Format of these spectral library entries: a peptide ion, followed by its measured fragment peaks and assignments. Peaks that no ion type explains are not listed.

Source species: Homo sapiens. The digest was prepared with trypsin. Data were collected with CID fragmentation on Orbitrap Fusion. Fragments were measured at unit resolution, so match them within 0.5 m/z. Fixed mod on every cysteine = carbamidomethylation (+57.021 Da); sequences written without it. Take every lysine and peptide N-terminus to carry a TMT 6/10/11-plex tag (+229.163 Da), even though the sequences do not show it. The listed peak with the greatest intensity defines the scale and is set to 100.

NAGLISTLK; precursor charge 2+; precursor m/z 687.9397
376.29=45 (y(1))
472.25=47 (b(3))
585.41=100 (b(4))
586.40=48 (b(4) iso1)
670.43=27 (a(5))
677.36=53 (y(4))
678.75=88 (parent-H2O++)
698.49=71 (b(5))
699.47=27 (b(5) iso1)
785.49=48 (b(6))
790.48=34 (y(5))
982.58=27 (b(8)-NH3)
ID confidence: 0.99

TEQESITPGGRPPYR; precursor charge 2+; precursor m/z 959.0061
460.15=15 (b(2))
532.26=55 (y(4))
533.32=14 (y(4) iso1)
588.30=14 (b(3))
717.41=73 (b(4))
718.39=16 (b(4) iso1)
729.60=39 (y(13)++)
804.40=17 (b(5))
899.46=38 (y(8) or b(6)-H2O)
917.48=15 (b(6))
950.30=100 (parent-H2O++)
1000.53=19 (y(9))
1018.56=27 (b(7))
1200.71=49 (y(11))
1201.72=31 (y(11) iso1)
1385.79=35 (b(11))
1386.73=32 (b(11) iso1)
ID confidence: 0.99

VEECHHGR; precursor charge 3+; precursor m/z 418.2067
175.09=35 (y(1))
232.10=28 (y(2))
253.51=18 (y(4)++)
333.74=52 (y(5)++)
369.22=100 (y(3))
370.10=20 (y(3) iso1)
412.22=100 (parent-H2O+++)
458.27=26 (b(2))
506.24=27 (y(4))
511.23=17 (b(6)++)
587.40=58 (b(3))
747.38=34 (b(4))
ID confidence: 0.99